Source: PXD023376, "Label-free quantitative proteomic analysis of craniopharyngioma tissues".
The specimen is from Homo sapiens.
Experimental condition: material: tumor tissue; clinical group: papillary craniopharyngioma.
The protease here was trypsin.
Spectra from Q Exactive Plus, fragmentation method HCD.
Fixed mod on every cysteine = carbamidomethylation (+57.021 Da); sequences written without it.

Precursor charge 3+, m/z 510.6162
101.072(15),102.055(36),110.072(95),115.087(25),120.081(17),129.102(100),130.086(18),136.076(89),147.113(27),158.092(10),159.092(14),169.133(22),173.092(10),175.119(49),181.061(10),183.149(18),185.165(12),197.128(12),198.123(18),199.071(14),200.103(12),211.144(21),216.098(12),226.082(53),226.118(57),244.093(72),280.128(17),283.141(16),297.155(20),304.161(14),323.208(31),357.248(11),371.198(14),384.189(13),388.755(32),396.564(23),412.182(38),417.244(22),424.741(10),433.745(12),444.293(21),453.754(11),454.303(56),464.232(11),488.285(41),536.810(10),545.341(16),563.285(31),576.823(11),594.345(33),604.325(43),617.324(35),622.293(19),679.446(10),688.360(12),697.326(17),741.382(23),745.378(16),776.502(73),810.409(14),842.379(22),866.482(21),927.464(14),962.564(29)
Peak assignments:
mz,ion
101.07,imm(Q)
102.06,a1
129.10,y1-H2O
130.09,y1-NH3
147.11,y1
216.10,a2
226.08,b2-H2O
244.09,b2
283.14,internal PQG
323.21,internal PPK
357.25,y3
388.76,y7^2
396.56,y11^3
412.18,internal PQGE
454.30,y4
536.81,y10-H2O^2
594.35,y11^2
679.45,y6
776.50,y7
962.56,y9
Peptide: ENVPQGEPPKPPLK (99%)
Calculated mass: 1528.8249 Da
Matched intensity: 41%
Backbone bonds with an ion: 8 of 13
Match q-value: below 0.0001
Source protein: Interferon alpha-inducible protein 27-like protein 2 (IFI27L2, Q9H2X8)
Organism: Homo sapiens